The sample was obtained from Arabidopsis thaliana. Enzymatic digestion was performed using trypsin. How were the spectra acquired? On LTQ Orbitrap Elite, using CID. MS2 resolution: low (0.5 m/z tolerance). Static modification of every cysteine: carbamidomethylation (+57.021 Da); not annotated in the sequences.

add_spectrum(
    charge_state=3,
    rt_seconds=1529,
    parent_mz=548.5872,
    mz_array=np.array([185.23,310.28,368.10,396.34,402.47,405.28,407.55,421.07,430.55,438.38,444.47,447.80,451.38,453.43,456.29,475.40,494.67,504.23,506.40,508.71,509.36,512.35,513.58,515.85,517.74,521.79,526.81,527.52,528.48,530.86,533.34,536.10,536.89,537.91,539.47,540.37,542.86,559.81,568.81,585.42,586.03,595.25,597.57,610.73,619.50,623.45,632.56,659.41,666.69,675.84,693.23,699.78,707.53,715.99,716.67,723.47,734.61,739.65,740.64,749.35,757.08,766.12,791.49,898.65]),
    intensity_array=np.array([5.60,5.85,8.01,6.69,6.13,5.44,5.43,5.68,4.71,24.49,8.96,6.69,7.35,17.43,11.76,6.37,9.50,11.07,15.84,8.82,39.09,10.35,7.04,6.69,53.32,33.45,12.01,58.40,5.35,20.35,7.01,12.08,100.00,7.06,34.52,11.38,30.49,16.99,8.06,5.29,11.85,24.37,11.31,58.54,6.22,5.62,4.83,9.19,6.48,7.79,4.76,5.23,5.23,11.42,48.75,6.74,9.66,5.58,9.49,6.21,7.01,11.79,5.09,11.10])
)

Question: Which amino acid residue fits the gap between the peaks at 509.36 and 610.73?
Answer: Observed difference: 101.37. Matching residue: threonine (T). Residue mass: 101.05.

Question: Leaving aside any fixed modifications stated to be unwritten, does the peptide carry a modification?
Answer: Yes, it is modified: oxidation on M1.

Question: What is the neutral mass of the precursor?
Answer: (m/z − 1.00728) × 3 = 1642.740 Da.

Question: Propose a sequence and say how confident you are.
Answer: M(+15.99)FRPADGNETAGAYK [98%]

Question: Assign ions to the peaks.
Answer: 610.73 [y6] | 517.74 [b9(2+)] | 509.36 [y5] | 542.86 [p-H2O(3+)] | 438.38 [y4] | 453.43 [b8(2+)] | 597.57 [y12(2+)] | 734.61 [b6] | 444.47 [b8-H2O(2+)] | 368.10 [b6(2+)] | 451.38 [b3] | 396.34 [b7(2+)] | 619.50 [b5] | 739.65 [y7] | 791.49 [b7] | 632.56 [b12(2+)]

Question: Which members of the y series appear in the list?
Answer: y4, y5, y6, y7 and y12.

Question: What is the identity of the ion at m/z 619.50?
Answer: The m/z 619.50 peak is b5, meaning the first 5 residues (MFRPA), charge 1+.